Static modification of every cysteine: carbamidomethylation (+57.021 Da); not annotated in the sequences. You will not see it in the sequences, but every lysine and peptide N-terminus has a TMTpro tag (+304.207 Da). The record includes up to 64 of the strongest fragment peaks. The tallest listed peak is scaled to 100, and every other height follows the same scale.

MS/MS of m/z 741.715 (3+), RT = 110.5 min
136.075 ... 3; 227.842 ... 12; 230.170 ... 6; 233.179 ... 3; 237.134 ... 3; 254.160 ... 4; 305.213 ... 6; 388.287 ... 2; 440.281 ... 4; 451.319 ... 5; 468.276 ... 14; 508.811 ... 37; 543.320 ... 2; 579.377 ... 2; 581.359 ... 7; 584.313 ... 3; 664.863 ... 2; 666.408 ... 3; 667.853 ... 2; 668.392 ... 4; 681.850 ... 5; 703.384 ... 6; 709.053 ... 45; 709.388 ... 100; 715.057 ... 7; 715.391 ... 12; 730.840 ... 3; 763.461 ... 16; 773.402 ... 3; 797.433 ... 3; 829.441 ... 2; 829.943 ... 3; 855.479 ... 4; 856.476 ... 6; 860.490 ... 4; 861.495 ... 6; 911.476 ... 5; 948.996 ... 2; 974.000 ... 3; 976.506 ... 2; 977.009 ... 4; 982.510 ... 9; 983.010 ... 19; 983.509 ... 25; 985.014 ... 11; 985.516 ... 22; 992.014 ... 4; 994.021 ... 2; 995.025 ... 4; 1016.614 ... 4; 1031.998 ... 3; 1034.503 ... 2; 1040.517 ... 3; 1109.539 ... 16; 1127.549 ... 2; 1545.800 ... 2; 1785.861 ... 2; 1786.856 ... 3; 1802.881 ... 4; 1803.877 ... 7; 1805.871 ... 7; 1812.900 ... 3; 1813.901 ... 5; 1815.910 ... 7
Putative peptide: YISENES(+79.97)PRPSQK
Confidence: 99%
Next best: -
PTMs: phosphorylation on S7 | Elemental formula: C81[13C]14H154N21[15N]4O33P | Matched intensity: 55% | Source protein: Ubiquitin carboxyl-terminal hydrolase 1 (USP1, O94782) | Organism: Homo sapiens | Measured neutral mass: 2222.123 Da | Residues whose order the peaks leave open: P8-R9
What each peak is:
709.388 precursor-H3PO4^3+ isotope
709.053 precursor-H3PO4^3+
508.811 y6^2+
763.461 y4
1109.539 b7-H3PO4
468.276 b1
581.359 b2
305.213 tag ion
911.476 b5
451.319 y1
681.850 b9-H3PO4^2+
440.281 a1
1016.614 y6
668.392 b3
797.433 b4
1040.517 b6
136.075 imm(Y)
730.840 b9^2+
666.408 y3
829.943 y12-H3PO4^2+ isotope
829.441 y12-H3PO4^2+
664.863 y9-H3PO4^2+
579.377 y2
543.320 y7-H3PO4^2+

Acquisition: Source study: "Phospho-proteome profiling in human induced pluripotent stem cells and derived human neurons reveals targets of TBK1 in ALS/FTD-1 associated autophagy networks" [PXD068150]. In terms of species, the sample is from Homo sapiens. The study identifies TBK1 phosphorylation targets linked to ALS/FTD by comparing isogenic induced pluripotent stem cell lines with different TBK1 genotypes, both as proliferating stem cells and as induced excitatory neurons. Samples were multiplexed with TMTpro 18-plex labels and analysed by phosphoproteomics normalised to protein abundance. Experimental condition: method: TMTpro 18-plex, Orbitrap HCD MS2. Protease used: trypsin. Ions fragmented via HCD.